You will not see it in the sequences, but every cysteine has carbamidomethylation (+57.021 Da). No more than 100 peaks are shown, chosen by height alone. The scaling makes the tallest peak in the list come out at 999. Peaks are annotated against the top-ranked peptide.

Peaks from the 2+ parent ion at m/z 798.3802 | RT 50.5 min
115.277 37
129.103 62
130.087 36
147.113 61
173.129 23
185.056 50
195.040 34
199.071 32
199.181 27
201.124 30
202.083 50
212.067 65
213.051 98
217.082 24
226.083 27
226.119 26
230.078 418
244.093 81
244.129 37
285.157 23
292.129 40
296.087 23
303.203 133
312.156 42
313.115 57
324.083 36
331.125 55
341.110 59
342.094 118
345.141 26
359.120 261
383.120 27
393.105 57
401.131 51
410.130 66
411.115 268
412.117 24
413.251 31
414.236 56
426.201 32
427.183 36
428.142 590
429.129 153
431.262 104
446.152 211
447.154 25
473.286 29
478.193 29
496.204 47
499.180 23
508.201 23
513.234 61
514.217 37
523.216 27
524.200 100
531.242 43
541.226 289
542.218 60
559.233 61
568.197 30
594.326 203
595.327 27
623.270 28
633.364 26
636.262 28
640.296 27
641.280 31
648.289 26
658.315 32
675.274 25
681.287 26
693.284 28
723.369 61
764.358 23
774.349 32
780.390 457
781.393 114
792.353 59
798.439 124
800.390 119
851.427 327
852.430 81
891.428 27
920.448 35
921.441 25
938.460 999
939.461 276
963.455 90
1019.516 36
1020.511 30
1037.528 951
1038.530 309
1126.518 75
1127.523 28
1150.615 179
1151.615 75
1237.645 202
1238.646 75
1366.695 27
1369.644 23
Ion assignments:
129.10  y(1)-H2O
130.09  y(1)-NH3
147.11  y(1)
173.13  internal SI-CO
199.07  internal ES-H2O
201.12  internal SI
202.08  a(2)
212.07  b(2)-H2O
213.05  b(2)-NH3
217.08  internal ES
226.08  internal NE-H2O
230.08  b(2)
244.09  internal NE
285.16  internal QGV
292.13  internal YQ
303.20  y(3)
331.13  a(3)
341.11  b(3)-H2O
342.09  b(3)-NH3
345.14  internal SAGE
359.12  b(3)
413.25  y(4)-H2O
414.24  y(4)-NH3
428.14  b(4)-H2O
429.13  b(4)-NH3
431.26  y(4)
446.15  b(4)
447.15  b(4) isotope
478.19  internal GEYQ
531.24  a(5)
541.23  b(5)-H2O
559.23  b(5)
594.33  y(5)
595.33  y(5) isotope
640.30  b(6)-H2O
641.28  b(6)-NH3
723.37  y(6)
780.39  y(7)
781.39  y(7) isotope
851.43  y(8)
852.43  y(8) isotope
920.45  y(9)-H2O
938.46  y(9)
939.46  y(9) isotope
1019.52  y(10)-H2O
1020.51  y(10)-H2O isotope
1037.53  y(10)
1038.53  y(10) isotope
1150.62  y(11)
1151.62  y(11) isotope
1237.65  y(12)
1238.65  y(12) isotope
1366.70  y(13)
Proposed peptides:
- DNESIVSAGEYQGVK	99%
Calculated mass: 1594.7475 Da; Precursor error: -1.0 ppm; Explained intensity: 78%; Backbone bonds with an ion: 12 of 14; Protein match: Phosphohexomutase (PBR_1766, D8DYE5); Protein's organism: Segatella baroniae; Residues whose order the peaks leave open: D1-N2, G13-V14

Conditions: The origin of the sample is Segatella baroniae B14. Prevotella bryantii B14 was grown anaerobically with or without monensin (ethanol vehicle control) and sampled over 72 h for label-free proteomics. The design compares monensin-treated and control cultures across time points, with triplicate cultures. Protein extraction, SDS-PAGE, in-gel tryptic digest, STAGE tips; nano-LC (C18, 110 min gradient) on Q Exactive HF-X, label-free quantification with MaxQuant. The sample: strain: B14; material: cells; medium: M2-B. The protease used was trypsin. Fragmentation technique: HCD.